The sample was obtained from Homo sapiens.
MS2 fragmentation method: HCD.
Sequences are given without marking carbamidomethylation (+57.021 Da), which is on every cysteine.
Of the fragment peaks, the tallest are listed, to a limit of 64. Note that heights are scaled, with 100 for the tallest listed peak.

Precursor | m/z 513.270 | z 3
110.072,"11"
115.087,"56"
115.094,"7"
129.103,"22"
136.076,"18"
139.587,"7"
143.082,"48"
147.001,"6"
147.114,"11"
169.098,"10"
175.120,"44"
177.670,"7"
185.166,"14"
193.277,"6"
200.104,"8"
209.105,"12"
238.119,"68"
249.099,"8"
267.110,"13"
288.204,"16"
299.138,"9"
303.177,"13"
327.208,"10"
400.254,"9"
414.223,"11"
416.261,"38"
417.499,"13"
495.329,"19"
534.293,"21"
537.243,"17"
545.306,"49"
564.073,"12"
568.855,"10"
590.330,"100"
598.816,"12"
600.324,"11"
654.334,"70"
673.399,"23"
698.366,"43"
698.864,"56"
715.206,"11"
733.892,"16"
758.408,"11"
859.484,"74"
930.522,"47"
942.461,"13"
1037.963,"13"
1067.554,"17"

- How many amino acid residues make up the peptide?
  Length: 13 residues.

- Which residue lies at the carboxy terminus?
  That is arginine (R).

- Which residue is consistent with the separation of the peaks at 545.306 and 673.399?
  The match is lysine (K): gap 128.093, residue mass 128.095.

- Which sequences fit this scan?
  #1 AAAQEHAWKEIQR (very high)

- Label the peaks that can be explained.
  859.48 is y6; 654.33 is y10-NH3++; 115.09 is a2; 698.86 is y11++ isotope; 545.31 is y4; 143.08 is b2; 930.52 is y7; 175.12 is y1; 698.37 is y11++; 416.26 is y3; 673.40 is y5; 534.29 is y8++; 733.89 is y12++; 303.18 is y2; 267.11 is internal EH; 598.82 is y9++; 209.11 is internal HA; 110.07 is imm H; 200.10 is internal AQ; 249.10 is internal EH-H2O

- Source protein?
  Bile acid-CoA:amino acid N-acyltransferase (BAAT, Q14032), residues 392 to 404.

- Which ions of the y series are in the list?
  y1, y2, y3, y4, y5, y6, y7, y8, y9, y11 and y12.

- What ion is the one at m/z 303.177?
  The signal at m/z 303.177 is annotated y2: the last 2 residues (QR), charge 1+.

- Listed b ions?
  b2.